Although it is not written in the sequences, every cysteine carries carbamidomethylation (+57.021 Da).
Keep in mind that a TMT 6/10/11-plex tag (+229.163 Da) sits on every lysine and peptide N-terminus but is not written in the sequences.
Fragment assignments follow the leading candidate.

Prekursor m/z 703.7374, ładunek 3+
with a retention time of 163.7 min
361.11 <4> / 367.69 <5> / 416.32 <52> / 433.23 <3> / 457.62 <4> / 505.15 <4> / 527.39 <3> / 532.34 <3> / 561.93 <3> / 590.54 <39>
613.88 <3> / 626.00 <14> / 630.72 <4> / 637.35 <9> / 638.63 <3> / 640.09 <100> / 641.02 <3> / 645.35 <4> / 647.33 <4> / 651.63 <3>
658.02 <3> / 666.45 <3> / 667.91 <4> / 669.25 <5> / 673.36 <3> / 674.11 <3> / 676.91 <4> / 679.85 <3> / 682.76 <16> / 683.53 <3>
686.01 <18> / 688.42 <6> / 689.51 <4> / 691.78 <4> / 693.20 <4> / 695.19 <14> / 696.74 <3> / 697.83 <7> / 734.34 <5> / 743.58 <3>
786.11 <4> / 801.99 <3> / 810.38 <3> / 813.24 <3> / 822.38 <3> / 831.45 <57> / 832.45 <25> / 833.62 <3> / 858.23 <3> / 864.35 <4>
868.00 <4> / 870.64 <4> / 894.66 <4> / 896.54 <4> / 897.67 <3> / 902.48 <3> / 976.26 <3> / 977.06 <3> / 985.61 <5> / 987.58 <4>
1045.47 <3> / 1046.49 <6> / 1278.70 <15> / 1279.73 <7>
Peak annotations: {"640.09": "b10²⁺", "831.45": "y6", "416.32": "y6²⁺", "590.54": "b9²⁺", "832.45": "y6 M+1", "1278.70": "b10", "637.35": "y4", "1279.73": "b10 M+1", "688.42": "b11²⁺", "985.61": "b7", "734.34": "y5", "987.58": "y8", "561.93": "b8²⁺", "433.23": "y2"}
Candidate: LQASWVAHGVPPGFGK
Estimated confidence: fairly high, 90%
Mods: only the fixed ones | Calculated mass: 2108.1937 Da | Matched intensity: 59% | Protein match: Dimethylglycine dehydrogenase, mitochondrial (Dmgdh, Q63342) | Protein positions: 313-328 | Neutral mass: 2108.190 Da | Residues whose order the peaks leave open: L1-A7, G13-F14, G15-K16

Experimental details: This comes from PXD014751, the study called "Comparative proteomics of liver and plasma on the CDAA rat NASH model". The sample is from Rattus norvegicus. Conditions of this sample: strain: Han Wistar (RjHan:WI); time: 12 weeks on diet; diet: CDAA and CSAA animals mixed in one TMT plex. Digestion of the proteins employed trypsin. Instrument: Orbitrap Fusion Lumos (fragmentation by CID). Low-resolution MS/MS; allow 0.5 m/z on fragment masses.